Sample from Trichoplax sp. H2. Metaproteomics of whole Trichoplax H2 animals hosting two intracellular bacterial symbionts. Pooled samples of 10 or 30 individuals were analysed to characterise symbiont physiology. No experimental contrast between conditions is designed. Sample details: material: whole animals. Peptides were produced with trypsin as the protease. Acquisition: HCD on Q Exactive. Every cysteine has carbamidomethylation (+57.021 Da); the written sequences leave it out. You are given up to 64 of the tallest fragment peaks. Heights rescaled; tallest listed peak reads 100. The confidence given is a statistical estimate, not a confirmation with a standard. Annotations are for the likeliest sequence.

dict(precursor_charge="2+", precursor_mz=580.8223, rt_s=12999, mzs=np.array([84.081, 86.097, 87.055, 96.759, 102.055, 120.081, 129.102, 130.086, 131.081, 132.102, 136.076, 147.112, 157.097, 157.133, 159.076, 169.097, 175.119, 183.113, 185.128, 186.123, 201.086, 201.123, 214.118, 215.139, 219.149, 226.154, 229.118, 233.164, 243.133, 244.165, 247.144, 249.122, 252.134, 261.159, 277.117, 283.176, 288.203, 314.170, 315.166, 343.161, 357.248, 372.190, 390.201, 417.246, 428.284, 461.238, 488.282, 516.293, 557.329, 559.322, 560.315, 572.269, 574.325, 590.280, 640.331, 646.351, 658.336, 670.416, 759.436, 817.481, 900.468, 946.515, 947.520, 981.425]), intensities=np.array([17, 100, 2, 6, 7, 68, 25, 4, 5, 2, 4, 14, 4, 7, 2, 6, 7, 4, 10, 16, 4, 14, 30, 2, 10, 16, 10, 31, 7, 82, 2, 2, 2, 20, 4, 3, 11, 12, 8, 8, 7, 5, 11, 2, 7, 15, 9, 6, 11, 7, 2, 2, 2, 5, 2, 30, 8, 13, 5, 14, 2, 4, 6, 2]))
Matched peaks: 147.112 (y1), 244.165 (y2), 357.248 (y3), 428.284 (y4), 557.329 (y5), 670.416 (y6), 817.481 (y7), 946.515 (y8), 214.118 (b3), 343.161 (b4), 129.102 (y1-H2O), 130.086 (y1-NH3), 226.154 (y2-H2O), 87.055 (a2), 186.123 (a3), 315.166 (a4), 157.097 (int(GV)), 157.133 (int(AI-CO)), 185.128 (int(AI)), 201.086 (int(EA)), 201.123 (int(VE-CO)), 215.139 (int(IE-CO)), 229.118 (int(VE)), 233.164 (int(FI-CO)), 243.133 (int(IE)), 249.122 (int(EF-CO)), 261.159 (int(FI)), 277.117 (int(EF)), 314.170 (int(IEA)), 372.190 (int(EFI-H2O)), 390.201 (int(EFI)), 461.238 (int(FIEA)), 84.081 (K-NH3 immonium), 86.097 (L/I immonium), 102.055 (E immonium), 120.081 (F immonium), 947.520 (y8+i)
Interpretation: GGVEFIEAIPK via the M+1 peak
Certainty: high
Calculated mass: 1158.6285 Da | Backbone bonds with an ion: 8 of 10 | Measured neutral mass: 1159.630 Da (M+1 peak) | Residues the ladder does not order: G1-V3